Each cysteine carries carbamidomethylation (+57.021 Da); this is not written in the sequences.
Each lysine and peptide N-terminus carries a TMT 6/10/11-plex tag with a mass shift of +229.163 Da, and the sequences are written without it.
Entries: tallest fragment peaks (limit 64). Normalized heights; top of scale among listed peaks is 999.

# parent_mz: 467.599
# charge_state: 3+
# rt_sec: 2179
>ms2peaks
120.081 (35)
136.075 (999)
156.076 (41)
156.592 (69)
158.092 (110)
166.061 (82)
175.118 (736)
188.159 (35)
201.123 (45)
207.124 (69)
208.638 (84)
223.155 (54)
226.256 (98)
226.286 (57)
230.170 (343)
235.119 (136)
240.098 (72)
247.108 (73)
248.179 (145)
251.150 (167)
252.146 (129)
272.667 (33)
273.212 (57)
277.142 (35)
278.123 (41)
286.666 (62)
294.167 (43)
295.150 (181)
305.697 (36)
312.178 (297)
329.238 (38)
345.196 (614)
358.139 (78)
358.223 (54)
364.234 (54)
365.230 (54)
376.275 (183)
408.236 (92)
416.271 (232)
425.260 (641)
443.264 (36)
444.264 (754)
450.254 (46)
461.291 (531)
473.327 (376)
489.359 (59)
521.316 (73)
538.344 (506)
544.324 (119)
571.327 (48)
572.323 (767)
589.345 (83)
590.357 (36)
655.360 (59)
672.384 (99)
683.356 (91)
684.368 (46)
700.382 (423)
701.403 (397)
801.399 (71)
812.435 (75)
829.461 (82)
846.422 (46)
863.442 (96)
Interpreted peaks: y1 175.118, y2 312.178, y2++ 156.592, y3 425.260, y4 538.344, y5 701.403, y6 829.461, b1 345.196, b2 444.264, b3 572.323, b4 700.382, b5 863.442, y1-NH3 158.092, y2-H2O 294.167, y2-NH3 295.150, y3-NH3 408.236, y4-NH3 521.316, y6-NH3 812.435, b4-NH3 683.356, b5-NH3 846.422, a2 416.271, a3 544.324, a4 672.384, internal LH-CO 223.155, internal LH 251.150, internal ILH 364.234, Y immonium 136.075, tag ion 230.170
Sequences that fit:
  DVQQYILHR [0.99]
Modified residues: only the fixed ones
Elemental formula: C60[13C]4H102N17[15N]O17
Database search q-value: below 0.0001
Observed mass: 1399.775 Da
Residues whose order the peaks leave open: none

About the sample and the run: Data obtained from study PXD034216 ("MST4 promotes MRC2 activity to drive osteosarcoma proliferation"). The sample comes from Homo sapiens. Sample conditions: strain: SaOS-2; material: osteosarcoma cells; tmt mix: MST4 overexpression and empty vector control, three replicates each. The protease used was trypsin. Acquisition: HCD on Orbitrap Fusion.